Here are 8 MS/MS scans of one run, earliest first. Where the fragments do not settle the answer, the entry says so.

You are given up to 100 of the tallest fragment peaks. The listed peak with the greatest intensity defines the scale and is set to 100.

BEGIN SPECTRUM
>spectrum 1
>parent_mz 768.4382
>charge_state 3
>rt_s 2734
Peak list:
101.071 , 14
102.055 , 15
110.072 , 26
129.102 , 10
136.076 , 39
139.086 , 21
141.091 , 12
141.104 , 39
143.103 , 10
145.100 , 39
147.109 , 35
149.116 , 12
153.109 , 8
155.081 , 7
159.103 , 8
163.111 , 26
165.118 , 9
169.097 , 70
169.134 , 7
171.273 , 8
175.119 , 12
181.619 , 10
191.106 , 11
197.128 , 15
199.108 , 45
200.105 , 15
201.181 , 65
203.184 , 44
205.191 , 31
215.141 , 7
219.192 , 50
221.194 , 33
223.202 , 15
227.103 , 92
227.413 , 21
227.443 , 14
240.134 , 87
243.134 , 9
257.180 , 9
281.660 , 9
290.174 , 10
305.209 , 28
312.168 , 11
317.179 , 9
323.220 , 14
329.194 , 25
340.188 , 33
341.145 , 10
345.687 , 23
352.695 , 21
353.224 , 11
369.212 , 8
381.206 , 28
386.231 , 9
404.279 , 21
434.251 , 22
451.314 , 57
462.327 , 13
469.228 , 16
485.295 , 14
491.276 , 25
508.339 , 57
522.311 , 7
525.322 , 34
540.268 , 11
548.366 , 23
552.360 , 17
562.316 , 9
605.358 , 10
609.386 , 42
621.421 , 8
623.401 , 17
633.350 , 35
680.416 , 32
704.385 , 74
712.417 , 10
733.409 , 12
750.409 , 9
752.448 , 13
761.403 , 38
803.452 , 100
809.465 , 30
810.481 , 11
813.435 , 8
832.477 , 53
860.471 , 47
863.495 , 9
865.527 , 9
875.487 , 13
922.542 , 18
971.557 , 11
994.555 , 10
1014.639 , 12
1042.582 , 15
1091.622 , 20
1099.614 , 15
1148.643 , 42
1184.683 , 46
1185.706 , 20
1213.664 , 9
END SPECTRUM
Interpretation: (itraq8)-EAQAVPAALPELE(cam)ATK(itraq8)
Match probability: 25%
Other possibilities: (itraq8)-EAQAVPAALPE(cam)LEATK(itraq8) 10%
Annotation, taking the likeliest candidate:
451.314 y_1
552.360 y_2
623.401 y_3
809.465 y_4
922.542 y_5
1148.643 y_7
434.251 b_1
633.350 b_3
704.385 b_4
803.452 b_5
971.557 b_7
1042.582 b_8
605.358 a_3
101.071 immonium Q
102.055 immonium E
305.209 whole tag

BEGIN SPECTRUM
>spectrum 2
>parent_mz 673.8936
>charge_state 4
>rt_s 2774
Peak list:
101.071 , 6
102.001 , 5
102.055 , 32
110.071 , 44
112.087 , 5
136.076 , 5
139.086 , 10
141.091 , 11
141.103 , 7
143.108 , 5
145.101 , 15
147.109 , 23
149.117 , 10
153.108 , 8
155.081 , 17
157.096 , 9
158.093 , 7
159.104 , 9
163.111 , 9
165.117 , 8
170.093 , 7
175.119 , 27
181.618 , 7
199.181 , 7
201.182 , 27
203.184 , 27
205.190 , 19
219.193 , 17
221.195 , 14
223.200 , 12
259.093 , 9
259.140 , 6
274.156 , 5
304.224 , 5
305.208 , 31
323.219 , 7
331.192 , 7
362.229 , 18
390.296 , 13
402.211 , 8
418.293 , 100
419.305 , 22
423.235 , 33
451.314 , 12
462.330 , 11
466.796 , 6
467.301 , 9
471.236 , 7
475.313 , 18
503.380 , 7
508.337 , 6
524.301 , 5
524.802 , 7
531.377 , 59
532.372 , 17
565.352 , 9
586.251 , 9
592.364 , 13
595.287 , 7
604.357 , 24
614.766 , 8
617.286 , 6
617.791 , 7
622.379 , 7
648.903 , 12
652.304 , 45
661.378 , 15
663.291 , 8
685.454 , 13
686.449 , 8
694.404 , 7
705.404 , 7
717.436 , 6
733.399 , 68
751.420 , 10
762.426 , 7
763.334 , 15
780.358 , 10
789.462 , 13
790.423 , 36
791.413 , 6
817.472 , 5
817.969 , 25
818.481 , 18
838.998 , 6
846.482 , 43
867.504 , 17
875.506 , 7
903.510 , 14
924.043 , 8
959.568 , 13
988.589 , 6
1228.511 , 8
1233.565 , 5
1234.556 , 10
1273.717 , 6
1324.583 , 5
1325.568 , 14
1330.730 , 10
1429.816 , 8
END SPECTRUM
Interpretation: (itraq8)-GLEELLVGGSHLK(itraq8)E(cam)NK(itraq8)
Match probability: 70%
Annotation:
451.314 y_1
565.352 y_2
751.420 y_3
592.364 y_4^2
648.903 y_5^2
717.436 y_6^2
789.462 y_8^2
817.969 y_9^2
867.504 y_10^2
924.043 y_11^2
362.229 b_1
475.313 b_2
604.357 b_3
733.399 b_4
846.482 b_5
959.568 b_6
705.404 a_4
818.481 a_5
102.055 immonium E
110.071 immonium H
305.208 whole tag

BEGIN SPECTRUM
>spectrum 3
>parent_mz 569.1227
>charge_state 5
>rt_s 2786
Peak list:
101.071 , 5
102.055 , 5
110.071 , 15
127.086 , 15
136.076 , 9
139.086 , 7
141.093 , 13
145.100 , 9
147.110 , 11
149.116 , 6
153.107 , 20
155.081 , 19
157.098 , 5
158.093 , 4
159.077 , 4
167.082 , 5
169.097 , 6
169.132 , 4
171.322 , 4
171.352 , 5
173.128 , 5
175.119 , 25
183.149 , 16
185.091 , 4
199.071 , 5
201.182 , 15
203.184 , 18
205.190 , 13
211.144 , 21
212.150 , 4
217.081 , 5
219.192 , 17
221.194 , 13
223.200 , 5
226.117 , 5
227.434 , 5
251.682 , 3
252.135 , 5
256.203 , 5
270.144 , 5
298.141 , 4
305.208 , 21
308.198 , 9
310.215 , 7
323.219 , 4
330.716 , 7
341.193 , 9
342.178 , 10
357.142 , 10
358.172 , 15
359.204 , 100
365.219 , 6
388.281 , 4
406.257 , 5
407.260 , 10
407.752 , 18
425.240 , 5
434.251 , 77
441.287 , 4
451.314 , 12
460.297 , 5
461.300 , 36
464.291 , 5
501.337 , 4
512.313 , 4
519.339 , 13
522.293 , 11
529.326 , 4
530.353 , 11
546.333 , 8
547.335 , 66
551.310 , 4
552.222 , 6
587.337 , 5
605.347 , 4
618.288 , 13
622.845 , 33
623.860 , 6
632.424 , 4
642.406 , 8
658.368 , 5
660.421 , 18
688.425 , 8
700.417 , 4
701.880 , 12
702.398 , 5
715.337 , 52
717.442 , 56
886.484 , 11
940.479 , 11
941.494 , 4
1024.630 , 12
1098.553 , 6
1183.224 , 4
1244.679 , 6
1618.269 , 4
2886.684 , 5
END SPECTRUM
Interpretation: (itraq8)-ELLGPPLVDTVSAPK(itraq8)PGSDPSR via the M+1 peak
Match probability: 99%
Bond coverage: 12 of 21 | Source protein: E3 SUMO-protein ligase RanBP2 (RANBP2, A0A452EEB3) | Residues: 1428-1449
Annotation:
175.119 y_1
359.204 y_3
618.288 y_6
715.337 y_7
358.172 y_7^2
1244.679 y_9
622.845 y_9^2
658.368 y_10^2
701.880 y_11^2
434.251 b_1
547.335 b_2
660.421 b_3
717.442 b_4
1024.630 b_7
158.093 y_1-17
341.193 y_3-18
342.178 y_3-17
529.326 b_2-18
642.406 b_3-18
406.257 a_1
519.339 a_2
632.424 a_3
127.086 int GP-28
155.081 int GP
157.098 int PS-28
159.077 int SA
167.082 int PS-18
169.097 int AP
183.149 int PL-28
185.091 int PS
199.071 int DT-18
211.144 int PL
217.081 int DT
252.135 int GPP
308.198 int PPL
357.142 int PGSD
365.219 int LGPP
425.240 int PLVD
522.293 int PPLVD
688.425 int SAPK(itraq8)
886.484 int PK(itraq8)PGSD
102.055 immonium E

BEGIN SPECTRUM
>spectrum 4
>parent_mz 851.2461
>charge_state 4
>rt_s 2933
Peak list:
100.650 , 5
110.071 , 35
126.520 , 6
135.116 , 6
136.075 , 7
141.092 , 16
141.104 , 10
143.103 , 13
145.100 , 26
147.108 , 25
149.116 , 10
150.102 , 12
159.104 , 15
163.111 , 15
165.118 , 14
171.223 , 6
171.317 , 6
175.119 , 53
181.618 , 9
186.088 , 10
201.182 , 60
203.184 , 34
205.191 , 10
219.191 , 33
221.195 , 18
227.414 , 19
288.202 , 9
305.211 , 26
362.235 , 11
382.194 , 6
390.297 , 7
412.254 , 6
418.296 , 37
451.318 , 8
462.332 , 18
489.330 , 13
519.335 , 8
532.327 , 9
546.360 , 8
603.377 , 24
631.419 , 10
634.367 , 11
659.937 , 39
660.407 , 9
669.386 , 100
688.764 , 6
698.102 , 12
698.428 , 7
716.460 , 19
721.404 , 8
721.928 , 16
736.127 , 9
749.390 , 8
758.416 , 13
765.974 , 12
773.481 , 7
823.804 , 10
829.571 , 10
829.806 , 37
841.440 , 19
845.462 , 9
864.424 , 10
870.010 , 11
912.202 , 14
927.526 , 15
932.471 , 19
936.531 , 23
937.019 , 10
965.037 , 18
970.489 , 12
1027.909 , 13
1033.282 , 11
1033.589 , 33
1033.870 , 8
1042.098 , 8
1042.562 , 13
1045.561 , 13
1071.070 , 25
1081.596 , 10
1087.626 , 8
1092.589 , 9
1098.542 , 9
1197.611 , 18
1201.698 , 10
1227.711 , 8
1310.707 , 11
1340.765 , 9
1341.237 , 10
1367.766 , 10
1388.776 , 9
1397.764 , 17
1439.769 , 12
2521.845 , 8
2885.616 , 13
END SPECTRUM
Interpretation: (itraq8)-IANLLK(itraq8)PD(cam)K(itraq8)EIVQEGDHMIIR
Match probability: 50%
Other possibilities: (itraq8)-IANLLK(itraq8)PDK(itraq8)E(cam)IVQEGDHMIIR 15%
Annotation, taking the likeliest candidate:
175.119 y_1
288.202 y_2
532.327 y_4
669.386 y_5
841.440 y_7
970.489 y_8
1098.542 y_9
1197.611 y_10
1310.707 y_11
936.531 y_13^2
1071.070 y_15^2
418.296 b_1
489.330 b_2
603.377 b_3
716.460 b_4
631.419 b_6^2
765.974 b_8^2
698.102 b_10^3
927.526 y_13-18^2
390.297 a_1
382.194 int HMI
412.254 int ANLL
110.071 immonium H
305.211 whole tag

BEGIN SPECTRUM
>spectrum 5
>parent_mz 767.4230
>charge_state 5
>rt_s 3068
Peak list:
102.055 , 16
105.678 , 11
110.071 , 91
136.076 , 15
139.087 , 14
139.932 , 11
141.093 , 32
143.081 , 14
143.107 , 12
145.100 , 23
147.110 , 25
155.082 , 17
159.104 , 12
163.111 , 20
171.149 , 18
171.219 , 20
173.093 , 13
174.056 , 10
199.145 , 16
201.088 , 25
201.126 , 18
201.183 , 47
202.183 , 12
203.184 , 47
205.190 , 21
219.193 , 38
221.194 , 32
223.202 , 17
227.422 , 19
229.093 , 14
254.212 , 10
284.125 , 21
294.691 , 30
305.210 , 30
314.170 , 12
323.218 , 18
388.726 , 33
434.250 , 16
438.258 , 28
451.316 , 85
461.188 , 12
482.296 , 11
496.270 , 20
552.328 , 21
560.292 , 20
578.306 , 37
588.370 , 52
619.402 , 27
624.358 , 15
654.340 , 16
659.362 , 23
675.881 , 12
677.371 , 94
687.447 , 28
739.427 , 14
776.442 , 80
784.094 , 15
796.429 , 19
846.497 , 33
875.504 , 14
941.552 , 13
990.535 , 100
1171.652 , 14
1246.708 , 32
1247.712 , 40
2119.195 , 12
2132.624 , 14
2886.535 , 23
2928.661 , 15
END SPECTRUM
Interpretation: (itraq8)-EGSVVVDLAAEAGGNFETTK(itraq8)PGELYVHK(itraq8) via the M+3 peak
Match probability: 85%
Bond coverage: 11 of 27
Annotation:
451.316 y_1
588.370 y_2
294.691 y_2^2
687.447 y_3
482.296 y_5^2
1246.708 y_8
434.250 b_1
578.306 b_3
677.371 b_4
776.442 b_5
875.504 b_6
990.535 b_7
560.292 b_3-18
659.362 b_4-18
143.081 int AA
155.082 int PG
171.149 int VV-28
173.093 int AE-28
199.145 int VV
201.088 int AE
229.093 int GGN
314.170 int VVD
102.055 immonium E
110.071 immonium H
136.076 immonium Y
305.210 whole tag
1247.712 y_8 iso1

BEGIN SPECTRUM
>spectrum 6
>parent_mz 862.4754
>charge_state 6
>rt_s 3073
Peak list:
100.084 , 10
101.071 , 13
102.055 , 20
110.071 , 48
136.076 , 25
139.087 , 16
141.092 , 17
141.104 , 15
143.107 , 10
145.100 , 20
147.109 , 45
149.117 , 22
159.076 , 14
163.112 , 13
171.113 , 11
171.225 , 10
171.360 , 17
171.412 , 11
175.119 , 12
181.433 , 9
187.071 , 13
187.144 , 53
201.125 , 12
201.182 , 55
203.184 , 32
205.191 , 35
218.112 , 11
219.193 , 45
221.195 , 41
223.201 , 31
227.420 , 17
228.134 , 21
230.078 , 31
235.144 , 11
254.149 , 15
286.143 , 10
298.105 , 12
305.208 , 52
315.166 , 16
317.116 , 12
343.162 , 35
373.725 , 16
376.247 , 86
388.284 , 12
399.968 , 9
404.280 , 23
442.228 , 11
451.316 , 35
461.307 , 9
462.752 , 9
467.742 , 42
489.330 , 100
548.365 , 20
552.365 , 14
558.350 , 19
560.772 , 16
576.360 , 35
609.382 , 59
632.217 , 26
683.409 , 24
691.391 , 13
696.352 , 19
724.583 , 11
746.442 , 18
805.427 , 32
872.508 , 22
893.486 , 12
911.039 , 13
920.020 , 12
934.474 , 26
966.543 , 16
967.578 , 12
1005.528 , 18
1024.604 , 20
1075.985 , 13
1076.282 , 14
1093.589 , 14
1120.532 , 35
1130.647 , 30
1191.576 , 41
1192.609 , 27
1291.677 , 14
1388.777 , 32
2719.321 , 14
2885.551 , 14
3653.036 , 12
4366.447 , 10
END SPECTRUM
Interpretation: (itraq8)-AISN(deam)NEADAVTLDGGLVYEAGLK(itraq8)PNNLK(itraq8)PVVAEFHGTK(itraq8)
Match probability: 85%
Bond coverage: 18 of 37
Annotation:
451.316 y_1
552.365 y_2
609.382 y_3
746.442 y_4
373.725 y_4^2
1093.589 y_7
1388.777 y_10
911.039 y_11^2
967.578 y_12^2
1024.604 y_13^2
683.409 y_13^3
376.247 b_1
489.330 b_2
576.360 b_3
691.391 b_4
805.427 b_5
934.474 b_6
1005.528 b_7
1120.532 b_8
1191.576 b_9
558.350 b_3-18
548.365 a_3
228.134 int GGL
343.162 int LDGG
102.055 immonium E
110.071 immonium H
136.076 immonium Y
305.208 whole tag

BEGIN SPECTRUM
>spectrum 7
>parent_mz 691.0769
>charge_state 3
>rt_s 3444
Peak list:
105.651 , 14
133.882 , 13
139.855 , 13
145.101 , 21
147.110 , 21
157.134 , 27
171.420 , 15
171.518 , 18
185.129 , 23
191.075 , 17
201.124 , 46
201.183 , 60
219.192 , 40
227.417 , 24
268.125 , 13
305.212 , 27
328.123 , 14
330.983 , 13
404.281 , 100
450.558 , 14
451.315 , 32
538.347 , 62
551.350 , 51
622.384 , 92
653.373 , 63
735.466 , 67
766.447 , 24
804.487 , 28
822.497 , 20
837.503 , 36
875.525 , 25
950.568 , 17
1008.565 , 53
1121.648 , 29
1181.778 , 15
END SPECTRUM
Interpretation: (itraq8)-VFALSAN(deam)LIAIDSK(itraq8)
Match probability: 90%
Bond coverage: 12 of 13
Annotation:
451.315 y_1
538.347 y_2
653.373 y_3
766.447 y_4
837.503 y_5
950.568 y_6
404.281 b_1
551.350 b_2
622.384 b_3
735.466 b_4
822.497 b_5
1008.565 b_7
1121.648 b_8
804.487 b_5-18
875.525 b_6-18
157.134 int AL-28
185.129 int AL
201.124 int LS
305.212 whole tag

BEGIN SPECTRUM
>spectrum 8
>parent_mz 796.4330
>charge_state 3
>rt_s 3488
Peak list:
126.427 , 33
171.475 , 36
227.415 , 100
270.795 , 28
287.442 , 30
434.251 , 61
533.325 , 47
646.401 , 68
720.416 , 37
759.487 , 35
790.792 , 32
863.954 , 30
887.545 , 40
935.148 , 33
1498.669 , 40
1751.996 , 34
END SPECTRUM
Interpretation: (itraq8)-EVLLQTFLDDTSPGDK(itraq8) via the M+1 peak
Match probability: 90%
Bond coverage: 6 of 15
Annotation:
720.416 y_4
434.251 b_1
533.325 b_2
646.401 b_3
759.487 b_4
887.545 b_5

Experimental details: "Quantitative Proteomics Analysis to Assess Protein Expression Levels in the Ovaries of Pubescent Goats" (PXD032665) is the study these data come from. The sample was obtained from Capra hircus. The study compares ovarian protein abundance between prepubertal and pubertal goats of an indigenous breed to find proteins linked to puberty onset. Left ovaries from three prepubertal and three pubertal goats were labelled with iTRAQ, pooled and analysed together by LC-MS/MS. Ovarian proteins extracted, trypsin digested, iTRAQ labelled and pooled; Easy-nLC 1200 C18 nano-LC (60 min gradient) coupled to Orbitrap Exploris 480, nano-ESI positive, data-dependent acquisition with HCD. Recorded for this sample: strain: Anhui white goat; material: ovary; itraq mix: prepubertal and pubertal ovaries. For digestion, trypsin was used.